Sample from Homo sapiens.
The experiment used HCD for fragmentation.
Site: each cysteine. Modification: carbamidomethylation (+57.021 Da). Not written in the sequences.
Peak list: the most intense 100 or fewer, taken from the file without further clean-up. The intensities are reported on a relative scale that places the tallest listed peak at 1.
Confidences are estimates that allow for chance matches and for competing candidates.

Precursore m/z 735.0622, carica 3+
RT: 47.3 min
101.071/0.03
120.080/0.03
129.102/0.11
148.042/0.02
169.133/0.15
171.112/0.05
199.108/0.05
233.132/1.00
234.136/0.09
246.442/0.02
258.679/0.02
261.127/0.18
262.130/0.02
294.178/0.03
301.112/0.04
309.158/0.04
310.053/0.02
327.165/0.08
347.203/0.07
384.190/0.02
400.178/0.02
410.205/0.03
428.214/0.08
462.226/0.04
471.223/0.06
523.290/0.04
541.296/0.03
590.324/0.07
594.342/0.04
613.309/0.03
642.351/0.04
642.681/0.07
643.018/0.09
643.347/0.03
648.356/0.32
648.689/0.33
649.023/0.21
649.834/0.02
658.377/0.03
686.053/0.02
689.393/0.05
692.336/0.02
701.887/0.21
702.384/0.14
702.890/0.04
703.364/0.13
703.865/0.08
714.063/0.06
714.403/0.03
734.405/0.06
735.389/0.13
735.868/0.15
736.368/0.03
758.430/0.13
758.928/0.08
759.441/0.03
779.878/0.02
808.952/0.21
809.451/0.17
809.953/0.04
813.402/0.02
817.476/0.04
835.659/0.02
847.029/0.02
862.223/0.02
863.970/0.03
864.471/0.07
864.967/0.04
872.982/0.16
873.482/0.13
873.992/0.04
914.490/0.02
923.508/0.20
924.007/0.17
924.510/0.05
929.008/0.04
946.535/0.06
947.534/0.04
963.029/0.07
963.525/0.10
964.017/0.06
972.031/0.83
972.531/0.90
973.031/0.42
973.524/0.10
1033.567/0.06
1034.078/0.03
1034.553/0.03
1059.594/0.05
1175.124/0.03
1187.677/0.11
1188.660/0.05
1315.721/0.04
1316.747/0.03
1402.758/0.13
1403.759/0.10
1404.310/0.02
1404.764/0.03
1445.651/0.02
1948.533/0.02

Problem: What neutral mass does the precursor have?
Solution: The value is 2202.165 Da, the product of (m/z − 1.00728) and 3.

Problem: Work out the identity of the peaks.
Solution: 347.20 -> y3 | 462.23 -> y4 | 590.32 -> y5 | 689.39 -> y6 | 946.54 -> y8 | 1187.68 -> y11 | 594.34 -> y11++ | 1315.72 -> y12 | 658.38 -> y12++ | 1402.76 -> y13 | 701.89 -> y13++ | 758.43 -> y14++ | 808.95 -> y15++ | 872.98 -> y16++ | 923.51 -> y17++ | 972.03 -> y18++ | 648.36 -> y18+++ | 686.05 -> y19+++ | 261.13 -> b2 | 863.97 -> y16-H2O++ | 864.47 -> y16-NH3++ | 914.49 -> y17-H2O++ | 963.03 -> y18-H2O++ | 963.53 -> y18-NH3++ | 523.29 -> b5-CH4SO | 233.13 -> a2 | 171.11 -> internal PT-CO | 199.11 -> internal PT | 309.16 -> internal PTQ-H2O | 327.17 -> internal PTQ | 428.21 -> internal PTQT | 541.30 -> internal PTQTI | 101.07 -> imm. Q | 234.14 -> a2 iso1 | 262.13 -> b2 iso1 | 648.69 -> y18+++ iso1 | 649.02 -> y18+++ iso2 | 702.38 -> y13++ iso1 | 702.89 -> y13++ iso2 | 758.93 -> y14++ iso1 | 809.45 -> y15++ iso1 | 809.95 -> y15++ iso2 | 864.97 -> y16-NH3++ iso1 | 873.48 -> y16++ iso1 | 924.01 -> y17++ iso1 | 924.51 -> y17++ iso2 | 947.53 -> y8 iso1 | 972.53 -> y18++ iso1 | 973.03 -> y18++ iso2 | 973.52 -> y18++ iso3 | 1403.76 -> y13 iso1 | 1404.76 -> y13 iso2

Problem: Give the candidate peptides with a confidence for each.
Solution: M(ox)LPTQTISQGAIEKVKDATR
Confidence: 99%
Other contenders: -